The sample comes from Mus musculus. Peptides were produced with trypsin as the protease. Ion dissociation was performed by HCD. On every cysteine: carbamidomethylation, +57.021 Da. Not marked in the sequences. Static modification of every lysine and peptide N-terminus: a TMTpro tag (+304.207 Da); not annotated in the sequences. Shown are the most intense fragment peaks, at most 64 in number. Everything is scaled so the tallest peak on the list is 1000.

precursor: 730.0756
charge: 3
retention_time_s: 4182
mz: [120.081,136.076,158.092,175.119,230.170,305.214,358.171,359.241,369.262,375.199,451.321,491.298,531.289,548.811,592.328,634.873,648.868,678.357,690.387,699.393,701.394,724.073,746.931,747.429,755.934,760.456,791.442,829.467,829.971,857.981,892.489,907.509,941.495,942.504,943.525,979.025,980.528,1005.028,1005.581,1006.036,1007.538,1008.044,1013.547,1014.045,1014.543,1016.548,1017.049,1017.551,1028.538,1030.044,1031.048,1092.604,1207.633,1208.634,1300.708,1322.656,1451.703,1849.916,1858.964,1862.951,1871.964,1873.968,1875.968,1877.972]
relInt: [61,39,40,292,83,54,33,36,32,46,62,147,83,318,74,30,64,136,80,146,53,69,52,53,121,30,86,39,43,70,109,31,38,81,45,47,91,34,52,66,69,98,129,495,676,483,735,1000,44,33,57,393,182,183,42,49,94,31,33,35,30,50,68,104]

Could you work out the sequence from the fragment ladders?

In neutral form, the 3+ precursor at m/z 730.0756 has a mass of 2187.205 Da.

Stepping through the y ions from the C-terminus, beginning from water plus a proton (19.018):
y1 175.119: +156.101 = R
y3 375.199: +200.080 = a gap that could be A + E
y ion 531.289: +156.090 = a gap that could be R, or G + V
y ion 678.357: +147.068 = F
y ion 791.442: +113.085 = L/I
y ion 892.489: +101.047 = T
y ion 1005.581: +113.092 = L/I
y ion 1092.604: +87.023 = S
y ion 1207.633: +115.029 = D
y ion 1322.656: +115.023 = D
y ion 1451.703: +129.047 = E
Last y ion to MH+: 736.51 = K(+304.21) with the terminal +304.21

So far the sequence reads KEDDSLTLF<gap 156.090><gap 200.080>R, with masses in place of the unread parts. I and L are not distinguished.

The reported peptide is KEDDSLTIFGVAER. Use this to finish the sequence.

Gap 156.090 -> GV (156.090)
Gap 200.080 -> AE (200.080)
Peptide mass: 2187.203 Da (calculated).

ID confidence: 99%
Fragment matches:
ion	m/z
imm(F)	120.081
y1-NH3	158.092
y1	175.119
tag ion	305.214
y3-NH3	358.171
b1²⁺	369.262
y3	375.199
b3²⁺	491.298
y5	531.289
b4²⁺	548.811
b5²⁺	592.328
b6²⁺	648.868
y6	678.357
b7-H2O²⁺	690.387
b7²⁺	699.393
prec-H2O³⁺	724.073
b8-H2O²⁺	746.931
b8-NH3²⁺	747.429
b8²⁺	755.934
y7	791.442
b9²⁺	829.467
b9²⁺ M+1	829.971
b10²⁺	857.981
y8	892.489
b11²⁺	907.509
y9	1005.581
y10	1092.604
y11	1207.633
y11 M+1	1208.634
y12	1322.656
y13	1451.703